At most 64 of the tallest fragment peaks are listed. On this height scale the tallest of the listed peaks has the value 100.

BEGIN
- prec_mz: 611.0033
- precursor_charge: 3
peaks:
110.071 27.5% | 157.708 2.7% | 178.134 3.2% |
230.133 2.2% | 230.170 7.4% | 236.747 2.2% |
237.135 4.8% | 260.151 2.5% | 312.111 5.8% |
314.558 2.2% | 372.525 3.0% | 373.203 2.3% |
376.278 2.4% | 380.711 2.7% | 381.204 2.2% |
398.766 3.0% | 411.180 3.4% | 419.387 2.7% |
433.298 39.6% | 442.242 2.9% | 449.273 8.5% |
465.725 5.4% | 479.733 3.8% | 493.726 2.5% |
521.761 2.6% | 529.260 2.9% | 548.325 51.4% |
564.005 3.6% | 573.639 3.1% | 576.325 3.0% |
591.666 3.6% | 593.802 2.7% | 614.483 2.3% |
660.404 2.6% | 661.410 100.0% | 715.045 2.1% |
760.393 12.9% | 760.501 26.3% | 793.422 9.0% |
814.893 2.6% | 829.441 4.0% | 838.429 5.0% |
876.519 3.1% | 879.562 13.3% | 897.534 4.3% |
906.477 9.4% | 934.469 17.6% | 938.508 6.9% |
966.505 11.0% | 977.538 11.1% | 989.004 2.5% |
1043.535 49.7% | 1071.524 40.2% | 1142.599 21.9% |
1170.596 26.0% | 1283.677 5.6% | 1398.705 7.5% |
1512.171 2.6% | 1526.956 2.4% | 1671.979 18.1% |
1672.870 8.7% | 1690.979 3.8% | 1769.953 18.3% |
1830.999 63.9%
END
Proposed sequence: LC[+71.0371]K[+229.1629]DC[+71.0371]HVIDGK[+229.1629]
Assignment confidence: near certain, 99%
Modifications: propionamide on C2, a TMT 6/10/11-plex tag on K3, propionamide on C5 and a TMT 6/10/11-plex tag on K11
Molecular formula: C73[13C]8H137N19[15N]2O22S2
Calculated monoisotopic mass: 1829.9898 Da
Error: -0.9 ppm
Backbone bonds with an ion: 8 of 10
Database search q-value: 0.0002
Organism: Mus musculus
Stretches of unproven order: L1-K3
Fragment assignments:
110.07  imm. H
230.17  whole tag
237.14  int HV
312.11  int C[+71.0371]H
376.28  y1
380.71  b4^2+
411.18  int C[+71.0371]HV
433.30  y2
449.27  y6^2+
548.33  y3
593.80  y8^2+
661.41  y4
897.53  y6
906.48  a5
934.47  b5
1043.54  a6
1071.52  b6
1142.60  a7
1170.60  b7
1283.68  b8
1398.71  b9
1831.00  prec

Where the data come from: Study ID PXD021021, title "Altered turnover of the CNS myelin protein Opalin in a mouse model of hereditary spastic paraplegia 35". In terms of species, the sample is from Mus musculus. Conditions of this sample: material: brain myelin; mixed conditions: wild type and FA2H knockout at 6, 13 and 17 months. Digest: trypsin. Which instrument? LTQ Orbitrap Velos. These are deconvoluted peaks, so an ion of higher charge, the precursor included, can appear at its 1+ m/z.